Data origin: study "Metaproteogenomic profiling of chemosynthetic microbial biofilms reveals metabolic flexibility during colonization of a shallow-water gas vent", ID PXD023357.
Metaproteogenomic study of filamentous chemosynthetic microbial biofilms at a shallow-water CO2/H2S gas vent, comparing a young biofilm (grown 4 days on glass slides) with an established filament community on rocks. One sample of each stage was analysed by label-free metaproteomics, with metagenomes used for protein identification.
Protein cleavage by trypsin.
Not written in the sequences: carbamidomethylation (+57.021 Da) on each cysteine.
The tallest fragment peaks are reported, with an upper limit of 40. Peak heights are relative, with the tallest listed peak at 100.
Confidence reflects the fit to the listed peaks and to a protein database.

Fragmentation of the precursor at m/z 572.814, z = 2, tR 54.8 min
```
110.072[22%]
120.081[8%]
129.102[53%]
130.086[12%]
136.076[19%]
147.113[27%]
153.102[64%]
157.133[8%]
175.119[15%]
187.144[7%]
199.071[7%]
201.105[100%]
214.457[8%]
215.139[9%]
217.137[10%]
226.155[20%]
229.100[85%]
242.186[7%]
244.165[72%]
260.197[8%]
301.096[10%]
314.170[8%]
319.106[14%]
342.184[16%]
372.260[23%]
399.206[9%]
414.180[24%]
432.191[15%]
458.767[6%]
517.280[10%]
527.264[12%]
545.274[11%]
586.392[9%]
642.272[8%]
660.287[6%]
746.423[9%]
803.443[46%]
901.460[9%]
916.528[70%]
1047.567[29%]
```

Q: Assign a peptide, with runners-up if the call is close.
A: PMLGCTIKPK [0.99]

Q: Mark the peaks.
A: 129.10: y1-18 | 130.09: y1-17 | 147.11: y1 | 187.14: int TI-28 | 201.11: a2 | 215.14: int TI | 226.16: y2-18 | 229.10: b2 | 242.19: int IK | 244.17: y2 | 301.10: int GCT-18 | 319.11: int GCT | 342.18: b3 | 372.26: y3 | 399.21: b4 | 432.19: int LGCT | 458.77: y8^2 | 586.39: y5 | 642.27: b6-18 | 660.29: b6 | 746.42: y6 | 803.44: y7 | 901.46: b8 | 916.53: y8 | 1047.57: y9

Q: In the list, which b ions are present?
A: b2, b3, b4, b6 and b8.

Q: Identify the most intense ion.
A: m/z 201.105 is identified as a2, representing the first 2 residues (PM), charge 1+, minus CO.

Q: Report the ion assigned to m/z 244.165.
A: That's y2 at m/z 244.165, in other words the last 2 residues (PK), charge 1+.

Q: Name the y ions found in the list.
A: y1, y2, y3, y5, y6, y7, y8 and y9.